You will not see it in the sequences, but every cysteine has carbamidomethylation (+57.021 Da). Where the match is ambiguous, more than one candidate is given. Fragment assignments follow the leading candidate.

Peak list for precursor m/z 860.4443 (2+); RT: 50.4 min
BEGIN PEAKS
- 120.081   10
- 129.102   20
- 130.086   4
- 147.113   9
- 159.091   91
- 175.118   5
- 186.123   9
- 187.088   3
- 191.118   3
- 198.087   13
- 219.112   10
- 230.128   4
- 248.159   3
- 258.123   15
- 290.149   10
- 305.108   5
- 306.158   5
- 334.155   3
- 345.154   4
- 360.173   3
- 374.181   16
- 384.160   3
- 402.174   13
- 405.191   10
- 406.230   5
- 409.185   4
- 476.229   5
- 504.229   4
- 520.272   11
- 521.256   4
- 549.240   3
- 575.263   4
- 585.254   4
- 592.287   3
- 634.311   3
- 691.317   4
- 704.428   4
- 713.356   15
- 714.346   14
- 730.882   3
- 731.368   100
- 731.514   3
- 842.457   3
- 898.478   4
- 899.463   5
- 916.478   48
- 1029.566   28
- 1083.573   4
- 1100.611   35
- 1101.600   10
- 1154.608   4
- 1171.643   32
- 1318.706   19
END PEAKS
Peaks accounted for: 147.113 (y1), 248.159 (y2), 406.230 (y4), 520.272 (y5), 634.311 (y6), 731.368 (y7), 916.478 (y9), 1029.566 (y10), 1100.611 (y11), 1171.643 (y12), 1318.706 (y13), 402.174 (b4), 549.240 (b5), 691.317 (b7), 129.102 (y1-H2O), 130.086 (y1-NH3), 713.356 (y7-H2O), 714.346 (y7-NH3), 898.478 (y9-H2O), 899.463 (y9-NH3), 1083.573 (y11-NH3), 1154.608 (y12-NH3), 198.087 (b3-H2O), 384.160 (b4-H2O), 592.287 (b12-NH3^2), 374.181 (a4), 186.123 (internal GK), 191.118 (internal FA-CO), 219.112 (internal FA), 230.128 (internal AW-CO), 258.123 (internal AW), 290.149 (internal FAA), 306.158 (internal WF-CO), 334.155 (internal WF), 345.154 (internal SAW), 405.191 (internal AWF), 476.229 (internal AWFA), 120.081 (Imm-F), 159.091 (Imm-W)
Hits:
1. GSAWFAALGKPNNTGTK | high
PTMs: none
Molecular formula: C77H118N22O23
Calculated mass: 1718.8740 Da
Cleavages seen: 11 of 16
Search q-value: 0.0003
Source protein: NADH-quinone oxidoreductase subunit F (SAMN04488557_2062, A0A1I7NG43)
Residues: 223-239
Order not fixed by the main ion series: G1-W4, G9-K10, T14-G15

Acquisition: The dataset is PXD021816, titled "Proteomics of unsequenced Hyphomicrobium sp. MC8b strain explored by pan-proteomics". The sample under study is from Hyphomicrobium sp. MC8b. Experimental condition: strain: MC8b; material: cells; medium: mineral minimal medium; time: exponential phase; genome: PRJEB40967. Digest: trypsin. The instrument used was Q Exactive HF.